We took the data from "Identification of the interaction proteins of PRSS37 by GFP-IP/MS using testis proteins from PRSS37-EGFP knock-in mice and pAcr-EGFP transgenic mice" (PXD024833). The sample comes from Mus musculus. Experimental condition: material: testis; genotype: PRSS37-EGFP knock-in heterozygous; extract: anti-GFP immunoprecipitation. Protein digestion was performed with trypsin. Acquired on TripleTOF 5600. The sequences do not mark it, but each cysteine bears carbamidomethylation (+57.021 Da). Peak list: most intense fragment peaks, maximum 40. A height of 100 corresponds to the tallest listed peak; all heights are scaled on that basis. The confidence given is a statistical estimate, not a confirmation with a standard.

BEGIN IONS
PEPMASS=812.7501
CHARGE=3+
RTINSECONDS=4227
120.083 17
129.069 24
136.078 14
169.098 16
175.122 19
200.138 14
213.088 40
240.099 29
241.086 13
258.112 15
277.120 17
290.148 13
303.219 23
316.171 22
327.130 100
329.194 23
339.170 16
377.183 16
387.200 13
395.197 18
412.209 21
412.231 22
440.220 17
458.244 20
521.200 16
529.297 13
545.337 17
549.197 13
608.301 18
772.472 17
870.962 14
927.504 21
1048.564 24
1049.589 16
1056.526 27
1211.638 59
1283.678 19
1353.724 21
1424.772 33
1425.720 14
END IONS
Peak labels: [(175.122, "y1 +R"), (303.219, "y2 +K"), (545.337, "y4 +LE"), (772.472, "y6 +NL"), (1048.564, "y8 +FE"), (1211.638, "y9 +Y"), (1353.724, "y11 +AA"), (1424.772, "y12 +A"), (258.112, "b2 +EQ"), (240.099, "b2-18"), (241.086, "b2-17"), (327.130, "int(PDN)"), (377.183, "int(AAAY)"), (458.244, "int(PAFAA)"), (120.083, "immonium F"), (136.078, "immonium Y")]
Putative peptide: EQPDNIPAFAAAYFENLLEKR
Estimated probability: 90%
Modifications: none; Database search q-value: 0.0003; Stretches of unproven order: E1-Q2, P3-F9, F14-E15, N16-L17, L18-E19